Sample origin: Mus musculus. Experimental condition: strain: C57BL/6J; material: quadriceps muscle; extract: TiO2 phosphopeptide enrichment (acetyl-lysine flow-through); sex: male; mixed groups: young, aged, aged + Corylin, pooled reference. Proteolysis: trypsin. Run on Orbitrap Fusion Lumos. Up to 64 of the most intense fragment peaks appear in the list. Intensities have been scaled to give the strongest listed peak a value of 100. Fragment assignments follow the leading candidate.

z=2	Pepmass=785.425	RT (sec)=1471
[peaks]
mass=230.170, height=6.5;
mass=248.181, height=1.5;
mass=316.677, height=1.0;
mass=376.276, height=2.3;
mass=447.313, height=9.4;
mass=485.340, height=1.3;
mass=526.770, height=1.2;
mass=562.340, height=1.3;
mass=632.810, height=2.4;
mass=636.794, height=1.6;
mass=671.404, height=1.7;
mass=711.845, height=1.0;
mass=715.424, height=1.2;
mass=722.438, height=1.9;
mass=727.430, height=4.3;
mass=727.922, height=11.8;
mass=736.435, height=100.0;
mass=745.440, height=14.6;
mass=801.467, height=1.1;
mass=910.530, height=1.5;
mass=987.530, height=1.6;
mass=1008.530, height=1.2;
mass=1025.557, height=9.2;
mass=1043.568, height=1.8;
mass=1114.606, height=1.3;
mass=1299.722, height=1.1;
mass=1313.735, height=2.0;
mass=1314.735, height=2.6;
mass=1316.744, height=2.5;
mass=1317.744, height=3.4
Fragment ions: 376.276 y1, 447.313 y2, 562.340 y3, 485.340 b2, 671.404 b4, 801.467 y6-H3PO4, 987.530 y8-H3PO4, 910.530 b7-H3PO4, 1025.557 b8-H3PO4, 736.435 parent-H3PO4^2+, 230.170 intact tag
Peptide matches:
  (tmt)-VRGEVAS(ph)DAK(tmt) (99%)
Modifications: a TMT 6/10/11-plex tag on the N-terminus, phosphorylation on S7 and a TMT 6/10/11-plex tag on K10; Share of listed intensity explained: 70%; Backbone bonds with an ion: 5 of 9